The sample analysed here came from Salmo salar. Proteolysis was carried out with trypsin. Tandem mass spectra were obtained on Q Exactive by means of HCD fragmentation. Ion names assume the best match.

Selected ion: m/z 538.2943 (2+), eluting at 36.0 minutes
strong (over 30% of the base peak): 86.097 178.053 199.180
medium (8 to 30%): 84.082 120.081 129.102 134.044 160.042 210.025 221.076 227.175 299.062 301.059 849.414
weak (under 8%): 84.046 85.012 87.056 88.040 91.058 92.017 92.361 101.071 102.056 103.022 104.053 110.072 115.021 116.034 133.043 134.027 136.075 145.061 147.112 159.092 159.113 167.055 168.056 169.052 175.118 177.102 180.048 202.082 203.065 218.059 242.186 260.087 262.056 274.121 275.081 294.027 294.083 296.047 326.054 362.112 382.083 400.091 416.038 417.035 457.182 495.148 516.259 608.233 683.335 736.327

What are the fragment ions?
{"y1 +D": 134.044, "y2 +S": 221.076, "y5 +C[+57.0215]GG": 495.148, "y6 +L": 608.233, "y7 +K": 736.327, "y8 +L": 849.414, "b2 +LL": 227.175, "y1-H2O": 116.034, "y2-H2O": 203.065, "y3-H2O": 260.087, "a2": 199.180, "int(GS)": 145.061, "int(GGS)": 202.082, "int(C[+57.0215]G)": 218.059, "int(LK)": 242.186, "int(LC[+57.0215])": 274.121, "int(C[+57.0215]GG)": 275.081, "int(C[+57.0215]GGS)": 362.112, "K-NH3 immonium": 84.082, "L/I immonium": 86.097, "D immonium": 88.040, "C(cam) immonium": 133.043}

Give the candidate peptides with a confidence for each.
LLLKLC[+57.0215]GGSD, firm

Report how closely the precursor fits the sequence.
m/z (calc) = 538.2944; error = -0.3 ppm.

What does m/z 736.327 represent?
For m/z 736.327, the assignment is y7: the last 7 residues (KLCGGSD), charge 1+.